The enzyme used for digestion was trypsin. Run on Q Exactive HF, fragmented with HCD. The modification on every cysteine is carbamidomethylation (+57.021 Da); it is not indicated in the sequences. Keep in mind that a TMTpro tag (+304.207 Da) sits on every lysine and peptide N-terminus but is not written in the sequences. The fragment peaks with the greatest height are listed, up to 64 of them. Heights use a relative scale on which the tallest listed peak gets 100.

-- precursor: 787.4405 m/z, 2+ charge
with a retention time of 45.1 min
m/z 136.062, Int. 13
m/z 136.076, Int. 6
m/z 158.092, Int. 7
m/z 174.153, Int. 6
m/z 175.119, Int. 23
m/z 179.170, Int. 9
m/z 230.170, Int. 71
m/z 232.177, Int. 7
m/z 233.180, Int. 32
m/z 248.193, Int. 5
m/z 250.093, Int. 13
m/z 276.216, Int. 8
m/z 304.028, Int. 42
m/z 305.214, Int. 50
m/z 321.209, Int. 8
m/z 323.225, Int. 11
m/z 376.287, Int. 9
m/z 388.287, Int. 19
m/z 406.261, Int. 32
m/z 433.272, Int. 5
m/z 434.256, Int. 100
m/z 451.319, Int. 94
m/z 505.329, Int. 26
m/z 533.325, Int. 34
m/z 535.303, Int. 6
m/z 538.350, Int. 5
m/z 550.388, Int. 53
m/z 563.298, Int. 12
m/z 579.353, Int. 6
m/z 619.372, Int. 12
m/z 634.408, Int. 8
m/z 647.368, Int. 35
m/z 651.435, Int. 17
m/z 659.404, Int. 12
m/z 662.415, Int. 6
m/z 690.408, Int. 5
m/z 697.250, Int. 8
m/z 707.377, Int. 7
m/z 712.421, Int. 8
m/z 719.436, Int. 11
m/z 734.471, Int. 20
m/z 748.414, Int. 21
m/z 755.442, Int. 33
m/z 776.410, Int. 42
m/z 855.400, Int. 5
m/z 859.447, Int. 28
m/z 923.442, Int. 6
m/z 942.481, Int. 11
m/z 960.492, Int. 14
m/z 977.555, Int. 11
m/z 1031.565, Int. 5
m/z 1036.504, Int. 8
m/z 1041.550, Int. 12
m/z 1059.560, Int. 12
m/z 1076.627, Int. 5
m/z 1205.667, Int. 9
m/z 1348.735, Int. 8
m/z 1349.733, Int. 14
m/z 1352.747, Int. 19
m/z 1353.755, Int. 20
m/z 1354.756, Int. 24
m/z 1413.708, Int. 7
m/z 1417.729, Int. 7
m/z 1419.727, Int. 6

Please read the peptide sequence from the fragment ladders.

The 2+ precursor at m/z 787.4405 corresponds to a neutral mass of 1572.866 Da.

y series read C-terminus first; origin at water plus a proton (19.018):
y1 451.319: +432.301 = K(+304.21)
y2 550.388: +99.069 = V
y3 651.435: +101.047 = T
y? 1041.550: +390.115 = a gap, not read here
Difference between MH+ and the last y ion: 532.32 = a mass that would fit D + L/I, or E + V, after taking off the terminal +304.21

b series, N-terminal residue first, counted from a proton (1.007):
b1 434.256: +433.249 = E with the terminal +304.21
b2 533.325: +99.069 = V
b3 647.368: +114.043 = N
b4 776.410: +129.042 = E
b5 923.442: +147.032 = M(+15.99)
From the last b ion to the whole peptide (MH+ - H2O): 632.42 = a gap, not read here

So the match is EVNEM(ox)TVK, and its mass works out to 1572.868 Da.

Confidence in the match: confident
Assignments:
- 305.214: cleaved tag
- 406.261: a1
- 434.256: b1
- 451.319: y1
- 505.329: a2
- 533.325: b2
- 550.388: y2
- 619.372: a3
- 634.408: y3-NH3
- 647.368: b3
- 651.435: y3
- 734.471: y4-CH4SO
- 748.414: a4
- 755.442: parent-CH4SO++
- 776.410: b4
- 859.447: b5-CH4SO
- 923.442: b5
- 960.492: b6-CH4SO
- 977.555: y6-CH4SO
- 1041.550: y6
- 1059.560: b7-CH4SO
- 1076.627: y7-CH4SO